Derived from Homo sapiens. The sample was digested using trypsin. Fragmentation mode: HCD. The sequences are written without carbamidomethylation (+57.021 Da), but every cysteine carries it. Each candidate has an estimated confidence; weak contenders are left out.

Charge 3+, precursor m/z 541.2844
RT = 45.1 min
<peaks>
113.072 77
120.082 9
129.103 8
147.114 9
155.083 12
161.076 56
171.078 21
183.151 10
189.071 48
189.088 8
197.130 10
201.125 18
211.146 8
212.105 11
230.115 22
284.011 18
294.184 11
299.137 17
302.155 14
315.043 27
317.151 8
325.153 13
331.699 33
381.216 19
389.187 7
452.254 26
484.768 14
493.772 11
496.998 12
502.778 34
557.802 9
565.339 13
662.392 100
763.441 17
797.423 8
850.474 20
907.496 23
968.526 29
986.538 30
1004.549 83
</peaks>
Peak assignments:
  147.114 y(1)
  294.184 y(2)
  381.216 y(3)
  452.254 y(4)
  565.339 y(5)
  662.392 y(6)
  331.699 y(6)++
  763.441 y(7)
  850.474 y(8)
  907.496 y(9)
  1004.549 y(10)
  502.778 y(10)++
  189.071 b(2)
  302.155 b(3)
  389.187 b(4)
  129.103 y(1)-H2O
  986.538 y(10)-H2O
  493.772 y(10)-H2O++
  557.802 y(11)-H2O++
  161.076 a(2)
  155.083 internal PG
  171.078 internal ST-H2O
  183.151 internal PL-CO
  189.088 internal ST
  201.125 internal IS
  211.146 internal PL
  212.105 internal TQ-H2O
  230.115 internal TQ
  120.082 imm. F
Best hit: GMISTQPGSTPLASFK
Confidence: very strong, 99%
Competing matches: none
Calculated monoisotopic mass: 1620.8181 Da | Mass error: +8.1 ppm | Bond coverage: 13 of 15 | Observed mass: 1620.831 Da